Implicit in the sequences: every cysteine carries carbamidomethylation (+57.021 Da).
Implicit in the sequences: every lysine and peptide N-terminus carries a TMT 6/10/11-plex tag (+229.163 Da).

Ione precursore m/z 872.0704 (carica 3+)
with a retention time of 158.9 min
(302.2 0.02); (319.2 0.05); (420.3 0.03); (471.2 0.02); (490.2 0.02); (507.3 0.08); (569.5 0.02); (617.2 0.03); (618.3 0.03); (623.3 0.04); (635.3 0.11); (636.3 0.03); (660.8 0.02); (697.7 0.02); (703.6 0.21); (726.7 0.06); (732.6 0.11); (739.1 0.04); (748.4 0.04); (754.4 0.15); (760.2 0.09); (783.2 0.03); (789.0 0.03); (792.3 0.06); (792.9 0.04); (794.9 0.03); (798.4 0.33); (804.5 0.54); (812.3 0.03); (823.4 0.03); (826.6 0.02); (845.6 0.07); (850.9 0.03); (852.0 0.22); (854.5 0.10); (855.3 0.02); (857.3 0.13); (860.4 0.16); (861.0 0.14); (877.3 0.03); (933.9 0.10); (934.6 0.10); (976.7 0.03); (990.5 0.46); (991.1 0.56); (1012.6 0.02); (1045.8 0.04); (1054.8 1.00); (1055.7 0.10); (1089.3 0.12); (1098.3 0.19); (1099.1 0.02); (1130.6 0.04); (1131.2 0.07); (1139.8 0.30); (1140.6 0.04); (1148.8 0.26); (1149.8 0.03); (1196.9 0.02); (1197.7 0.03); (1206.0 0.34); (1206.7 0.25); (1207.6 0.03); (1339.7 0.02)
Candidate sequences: {"IHLDDANESDHFENIQSTNW": "firm"}
Monoisotopic mass: 2613.1935 Da | Share of listed intensity explained: 56% | Taxon: Rattus norvegicus | Observed mass: 2613.189 Da | Specificity: one end was not made by the enzyme | Stretches of unproven order: I1-D5, N7-E8, S9-D10, F12-N14
Annotation: 319.2 y2; 420.3 y3; 507.3 y4; 635.3 y5; 748.4 y6; 861.0 y14++; 823.4 b5; 569.5 b8++; 1339.7 b10; 739.1 b11++; 933.9 b14++; 990.5 b15++; 1054.8 b16++; 703.6 b16+++; 1098.3 b17++; 732.6 b17+++; 1148.8 b18++; 1206.0 b19++; 302.2 y2-NH3; 490.2 y4-NH3; 852.0 y14-H2O++; 1206.7 b9-H2O; 1089.3 b17-H2O++; 1139.8 b18-H2O++; 636.3 y5 isotope

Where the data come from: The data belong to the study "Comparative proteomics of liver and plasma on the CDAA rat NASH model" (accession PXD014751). Sample: Rattus norvegicus. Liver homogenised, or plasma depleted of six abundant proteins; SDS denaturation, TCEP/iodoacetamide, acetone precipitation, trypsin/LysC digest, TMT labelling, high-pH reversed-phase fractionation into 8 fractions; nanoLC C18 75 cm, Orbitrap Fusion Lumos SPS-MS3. Sample details: strain: Han Wistar (RjHan:WI); time: 12 weeks on diet; diet: CDAA and CSAA animals mixed in one TMT plex. Digestion of the proteins employed trypsin. Data were collected with CID fragmentation on Orbitrap Fusion Lumos. Low-resolution MS/MS; allow 0.5 m/z on fragment masses.